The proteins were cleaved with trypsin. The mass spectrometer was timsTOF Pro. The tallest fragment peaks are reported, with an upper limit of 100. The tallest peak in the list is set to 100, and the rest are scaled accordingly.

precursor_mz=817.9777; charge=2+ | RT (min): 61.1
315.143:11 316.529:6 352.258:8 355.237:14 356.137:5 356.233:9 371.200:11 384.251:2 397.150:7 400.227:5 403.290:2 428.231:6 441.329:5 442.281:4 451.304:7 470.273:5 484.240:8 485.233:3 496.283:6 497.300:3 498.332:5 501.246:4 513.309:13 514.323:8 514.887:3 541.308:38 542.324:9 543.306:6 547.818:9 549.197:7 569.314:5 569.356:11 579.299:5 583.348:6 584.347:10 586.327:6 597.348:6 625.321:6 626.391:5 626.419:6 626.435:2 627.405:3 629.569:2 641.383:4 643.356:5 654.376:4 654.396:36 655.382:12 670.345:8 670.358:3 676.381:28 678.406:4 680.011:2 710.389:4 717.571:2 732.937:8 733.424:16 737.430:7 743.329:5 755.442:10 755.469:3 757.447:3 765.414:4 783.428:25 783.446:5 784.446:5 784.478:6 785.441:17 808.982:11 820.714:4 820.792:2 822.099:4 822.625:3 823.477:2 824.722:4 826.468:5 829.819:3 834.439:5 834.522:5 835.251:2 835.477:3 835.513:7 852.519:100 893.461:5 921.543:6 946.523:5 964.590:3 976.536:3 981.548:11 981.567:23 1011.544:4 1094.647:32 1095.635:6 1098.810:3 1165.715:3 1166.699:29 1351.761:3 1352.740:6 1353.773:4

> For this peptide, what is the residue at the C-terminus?
R, that is, arginine.

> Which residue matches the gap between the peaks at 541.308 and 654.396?
The observed gap, 113.088, agrees with the residue mass of leucine or isoleucine (L/I), 113.084.

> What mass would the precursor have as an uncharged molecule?
Subtract 1.00728 from the m/z and multiply the result by 2: 1633.941 Da.

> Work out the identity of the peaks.
* 384.251 = y3-NH3
* 442.281 = a4
* 470.273 = b4
* 484.240 = internal EPEK
* 498.332 = y4
* 541.308 = b5
* 547.818 = y9(2+)
* 569.314 = b10(2+)
* 583.348 = y10(2+)
* 626.435 = y5
* 654.396 = b6
* 676.381 = y11(2+)
* 732.937 = y12(2+)
* 755.442 = a7
* 755.469 = y6
* 765.414 = b7-H2O
* 783.446 = b7
* 808.982 = precursor-H2O(2+)
* 834.522 = y7-H2O
* 835.513 = y7-NH3
* 852.519 = y7
* 981.567 = y8
* 1094.647 = y9
* 1165.715 = y10
* 1351.761 = y11

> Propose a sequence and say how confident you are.
GLLWALEPEKPLLR (0.99)

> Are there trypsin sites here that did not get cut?
Missed sites: 0.

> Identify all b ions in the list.
b4, b5, b6, b7 and b10.

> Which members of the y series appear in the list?
y4, y5, y6, y7, y8, y9, y10, y11 and y12.

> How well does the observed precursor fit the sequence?
The calculated m/z is 817.9851, so the error is -9.0 ppm.